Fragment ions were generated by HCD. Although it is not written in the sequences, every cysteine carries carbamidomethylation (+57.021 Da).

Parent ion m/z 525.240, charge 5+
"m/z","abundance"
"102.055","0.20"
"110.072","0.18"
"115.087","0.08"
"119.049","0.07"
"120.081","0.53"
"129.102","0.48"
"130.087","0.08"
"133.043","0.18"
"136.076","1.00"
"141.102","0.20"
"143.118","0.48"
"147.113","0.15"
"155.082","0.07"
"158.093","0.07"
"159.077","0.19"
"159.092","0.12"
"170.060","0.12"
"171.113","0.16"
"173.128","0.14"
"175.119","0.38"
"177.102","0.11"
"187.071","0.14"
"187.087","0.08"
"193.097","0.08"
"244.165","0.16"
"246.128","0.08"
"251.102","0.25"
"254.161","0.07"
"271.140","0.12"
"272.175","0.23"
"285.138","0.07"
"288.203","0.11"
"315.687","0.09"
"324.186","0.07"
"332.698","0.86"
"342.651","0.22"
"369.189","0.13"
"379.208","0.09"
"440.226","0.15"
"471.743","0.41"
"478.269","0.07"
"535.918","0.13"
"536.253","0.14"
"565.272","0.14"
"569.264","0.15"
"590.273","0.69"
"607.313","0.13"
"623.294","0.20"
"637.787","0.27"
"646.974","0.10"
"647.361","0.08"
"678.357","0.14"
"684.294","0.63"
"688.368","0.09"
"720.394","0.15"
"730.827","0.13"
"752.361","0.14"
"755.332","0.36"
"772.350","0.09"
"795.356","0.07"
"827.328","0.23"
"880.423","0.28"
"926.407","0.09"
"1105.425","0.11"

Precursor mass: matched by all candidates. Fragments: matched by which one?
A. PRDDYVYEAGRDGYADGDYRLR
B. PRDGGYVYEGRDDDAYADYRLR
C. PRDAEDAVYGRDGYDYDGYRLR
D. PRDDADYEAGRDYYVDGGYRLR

(C)
The b and y ions that match come to 4 for A, 4 for B, 16 for C and 5 for D.

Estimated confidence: fairly high, 90%
Assignments:
102.055  imm E
136.076  imm Y
143.118  internal AV-CO
158.093  y1-NH3
159.077  internal DA-CO
171.113  internal AV
175.119  y1
187.071  internal DA
254.161  b2
285.138  b5 2+
288.203  y2
324.186  y5-NH3 2+
332.698  y5 2+
342.651  b6 2+
369.189  b3
440.226  b4
471.743  y7 2+
535.918  y13 3+
536.253  y13 3+ iso1
569.264  b5
590.273  y14 3+
623.294  y15 3+
646.974  y16 3+
647.361  y5-NH3
684.294  b6
755.332  b7